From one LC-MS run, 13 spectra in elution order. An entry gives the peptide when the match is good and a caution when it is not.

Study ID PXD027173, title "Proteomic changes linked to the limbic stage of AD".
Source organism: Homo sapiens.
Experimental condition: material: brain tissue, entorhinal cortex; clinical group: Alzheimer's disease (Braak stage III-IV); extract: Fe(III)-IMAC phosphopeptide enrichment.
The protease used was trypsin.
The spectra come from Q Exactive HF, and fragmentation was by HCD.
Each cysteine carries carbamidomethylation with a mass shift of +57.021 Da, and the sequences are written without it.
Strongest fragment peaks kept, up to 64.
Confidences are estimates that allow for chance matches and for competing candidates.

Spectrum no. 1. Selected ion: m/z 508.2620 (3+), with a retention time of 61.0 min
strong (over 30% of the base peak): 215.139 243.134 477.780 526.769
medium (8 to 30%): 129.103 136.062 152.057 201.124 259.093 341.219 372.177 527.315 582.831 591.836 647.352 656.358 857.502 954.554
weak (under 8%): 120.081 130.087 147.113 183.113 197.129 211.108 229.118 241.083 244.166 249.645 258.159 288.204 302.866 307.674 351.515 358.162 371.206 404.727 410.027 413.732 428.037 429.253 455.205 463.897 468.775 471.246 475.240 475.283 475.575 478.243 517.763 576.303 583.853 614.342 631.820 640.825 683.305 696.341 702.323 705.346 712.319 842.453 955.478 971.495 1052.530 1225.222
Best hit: no reliable match

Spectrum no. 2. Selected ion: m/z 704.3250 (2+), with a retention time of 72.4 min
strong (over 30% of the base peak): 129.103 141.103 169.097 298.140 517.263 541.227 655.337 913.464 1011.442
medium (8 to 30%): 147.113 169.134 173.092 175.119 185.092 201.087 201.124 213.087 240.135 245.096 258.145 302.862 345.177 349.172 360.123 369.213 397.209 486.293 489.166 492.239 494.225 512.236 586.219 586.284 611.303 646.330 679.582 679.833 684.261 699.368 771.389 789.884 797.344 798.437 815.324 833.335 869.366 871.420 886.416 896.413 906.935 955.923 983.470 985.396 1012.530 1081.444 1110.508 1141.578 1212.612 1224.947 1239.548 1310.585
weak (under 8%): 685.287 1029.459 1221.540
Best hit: unidentified

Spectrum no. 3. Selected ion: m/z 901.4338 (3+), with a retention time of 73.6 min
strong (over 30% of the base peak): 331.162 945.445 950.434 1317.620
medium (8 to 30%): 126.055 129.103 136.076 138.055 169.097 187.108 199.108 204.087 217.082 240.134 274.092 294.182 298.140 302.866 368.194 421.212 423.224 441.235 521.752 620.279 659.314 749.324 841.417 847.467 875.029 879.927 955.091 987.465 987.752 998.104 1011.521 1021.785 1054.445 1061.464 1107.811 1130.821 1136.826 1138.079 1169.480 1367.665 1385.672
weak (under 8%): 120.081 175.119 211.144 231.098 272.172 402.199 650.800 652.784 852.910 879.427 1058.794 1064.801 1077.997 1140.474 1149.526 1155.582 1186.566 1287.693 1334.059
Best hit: no reliable match

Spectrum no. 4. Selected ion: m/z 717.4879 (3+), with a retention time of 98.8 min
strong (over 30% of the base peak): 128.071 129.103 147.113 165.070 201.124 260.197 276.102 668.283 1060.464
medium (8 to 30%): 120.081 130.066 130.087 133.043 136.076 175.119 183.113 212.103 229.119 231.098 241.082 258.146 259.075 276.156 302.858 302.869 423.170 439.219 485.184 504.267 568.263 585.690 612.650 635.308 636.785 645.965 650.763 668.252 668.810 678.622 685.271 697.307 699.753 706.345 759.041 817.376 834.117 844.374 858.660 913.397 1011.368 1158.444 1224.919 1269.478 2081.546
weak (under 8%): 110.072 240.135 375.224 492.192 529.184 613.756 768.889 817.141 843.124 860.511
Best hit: no confident match

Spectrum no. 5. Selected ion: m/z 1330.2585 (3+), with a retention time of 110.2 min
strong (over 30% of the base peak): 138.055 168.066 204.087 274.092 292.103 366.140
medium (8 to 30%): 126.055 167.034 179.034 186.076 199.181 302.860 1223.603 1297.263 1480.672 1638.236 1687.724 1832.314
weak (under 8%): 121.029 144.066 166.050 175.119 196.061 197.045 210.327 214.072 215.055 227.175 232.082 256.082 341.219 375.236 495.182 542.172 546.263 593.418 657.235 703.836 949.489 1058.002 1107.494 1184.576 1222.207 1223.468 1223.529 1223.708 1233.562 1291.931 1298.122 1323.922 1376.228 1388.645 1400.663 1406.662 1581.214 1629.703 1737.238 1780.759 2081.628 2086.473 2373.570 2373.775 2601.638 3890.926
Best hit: not identified

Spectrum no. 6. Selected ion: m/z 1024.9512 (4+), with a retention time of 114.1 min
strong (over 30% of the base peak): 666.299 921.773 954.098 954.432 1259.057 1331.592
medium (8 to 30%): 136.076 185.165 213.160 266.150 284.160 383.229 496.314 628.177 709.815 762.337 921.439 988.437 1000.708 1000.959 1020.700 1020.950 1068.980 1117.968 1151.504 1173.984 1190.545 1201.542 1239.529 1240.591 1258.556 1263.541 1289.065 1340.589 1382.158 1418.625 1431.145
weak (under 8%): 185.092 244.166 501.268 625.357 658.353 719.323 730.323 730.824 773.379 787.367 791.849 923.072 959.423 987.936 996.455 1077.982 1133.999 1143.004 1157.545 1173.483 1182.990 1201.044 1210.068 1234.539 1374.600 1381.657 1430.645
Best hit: no reliable match

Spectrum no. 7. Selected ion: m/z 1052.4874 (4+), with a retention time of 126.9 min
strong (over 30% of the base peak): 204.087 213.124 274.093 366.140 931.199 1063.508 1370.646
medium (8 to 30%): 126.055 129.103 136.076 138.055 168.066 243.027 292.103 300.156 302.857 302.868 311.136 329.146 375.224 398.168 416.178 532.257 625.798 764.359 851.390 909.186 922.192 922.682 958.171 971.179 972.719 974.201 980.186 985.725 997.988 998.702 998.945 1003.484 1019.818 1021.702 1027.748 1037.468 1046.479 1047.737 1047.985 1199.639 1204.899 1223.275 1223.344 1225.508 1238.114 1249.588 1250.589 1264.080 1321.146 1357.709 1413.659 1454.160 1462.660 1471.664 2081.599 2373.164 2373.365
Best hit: no confident match

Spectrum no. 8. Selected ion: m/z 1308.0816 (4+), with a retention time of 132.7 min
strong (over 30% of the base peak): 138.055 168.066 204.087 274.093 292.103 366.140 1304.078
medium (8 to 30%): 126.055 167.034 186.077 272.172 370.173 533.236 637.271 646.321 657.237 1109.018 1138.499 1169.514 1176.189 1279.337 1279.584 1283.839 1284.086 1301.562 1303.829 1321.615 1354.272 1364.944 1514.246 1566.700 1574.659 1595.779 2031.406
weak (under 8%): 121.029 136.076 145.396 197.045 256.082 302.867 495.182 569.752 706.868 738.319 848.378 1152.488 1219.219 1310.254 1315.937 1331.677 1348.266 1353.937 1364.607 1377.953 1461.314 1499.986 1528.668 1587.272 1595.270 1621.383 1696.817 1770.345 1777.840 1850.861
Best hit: no peptide assigned

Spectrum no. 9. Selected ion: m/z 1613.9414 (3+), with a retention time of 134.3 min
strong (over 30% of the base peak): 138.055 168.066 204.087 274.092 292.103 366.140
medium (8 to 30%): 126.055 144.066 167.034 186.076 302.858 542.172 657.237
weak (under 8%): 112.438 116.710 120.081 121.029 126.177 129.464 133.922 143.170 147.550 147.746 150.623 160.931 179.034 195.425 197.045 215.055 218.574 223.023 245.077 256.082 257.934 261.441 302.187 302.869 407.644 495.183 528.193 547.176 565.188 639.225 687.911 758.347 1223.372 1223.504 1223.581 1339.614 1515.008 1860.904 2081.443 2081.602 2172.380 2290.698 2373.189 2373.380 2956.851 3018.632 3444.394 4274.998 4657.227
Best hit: none found

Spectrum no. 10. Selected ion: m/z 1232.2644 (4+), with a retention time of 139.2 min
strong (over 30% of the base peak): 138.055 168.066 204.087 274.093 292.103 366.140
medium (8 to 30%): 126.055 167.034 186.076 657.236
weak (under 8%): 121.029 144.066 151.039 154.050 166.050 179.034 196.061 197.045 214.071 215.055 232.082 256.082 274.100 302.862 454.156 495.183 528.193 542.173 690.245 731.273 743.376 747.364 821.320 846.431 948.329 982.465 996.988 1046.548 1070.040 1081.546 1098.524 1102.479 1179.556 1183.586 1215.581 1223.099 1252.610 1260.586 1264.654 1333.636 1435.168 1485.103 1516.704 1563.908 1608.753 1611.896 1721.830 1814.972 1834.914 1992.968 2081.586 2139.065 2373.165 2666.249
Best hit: none found

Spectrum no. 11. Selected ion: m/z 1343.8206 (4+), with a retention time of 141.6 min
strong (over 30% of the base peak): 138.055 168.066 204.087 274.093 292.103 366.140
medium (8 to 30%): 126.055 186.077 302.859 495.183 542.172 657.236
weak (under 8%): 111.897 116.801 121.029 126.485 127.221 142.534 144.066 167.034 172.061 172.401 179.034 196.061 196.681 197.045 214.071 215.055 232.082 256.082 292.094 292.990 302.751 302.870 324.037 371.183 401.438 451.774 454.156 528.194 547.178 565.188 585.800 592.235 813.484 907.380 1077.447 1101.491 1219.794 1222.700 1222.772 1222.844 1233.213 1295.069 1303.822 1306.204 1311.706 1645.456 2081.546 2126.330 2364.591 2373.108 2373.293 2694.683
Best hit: unassigned

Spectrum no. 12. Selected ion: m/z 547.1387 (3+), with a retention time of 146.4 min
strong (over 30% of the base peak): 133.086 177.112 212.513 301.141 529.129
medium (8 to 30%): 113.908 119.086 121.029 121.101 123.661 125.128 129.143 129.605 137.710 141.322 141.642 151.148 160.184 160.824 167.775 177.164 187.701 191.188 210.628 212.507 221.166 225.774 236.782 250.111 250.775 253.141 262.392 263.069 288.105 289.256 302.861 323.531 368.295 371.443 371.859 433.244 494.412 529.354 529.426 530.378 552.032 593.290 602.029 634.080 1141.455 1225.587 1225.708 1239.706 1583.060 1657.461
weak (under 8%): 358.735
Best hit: not identified

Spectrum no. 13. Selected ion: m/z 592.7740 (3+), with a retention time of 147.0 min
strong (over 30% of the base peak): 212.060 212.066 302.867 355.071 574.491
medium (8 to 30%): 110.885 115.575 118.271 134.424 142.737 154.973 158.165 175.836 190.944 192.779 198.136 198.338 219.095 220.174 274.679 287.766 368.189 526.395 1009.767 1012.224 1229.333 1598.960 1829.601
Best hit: unknown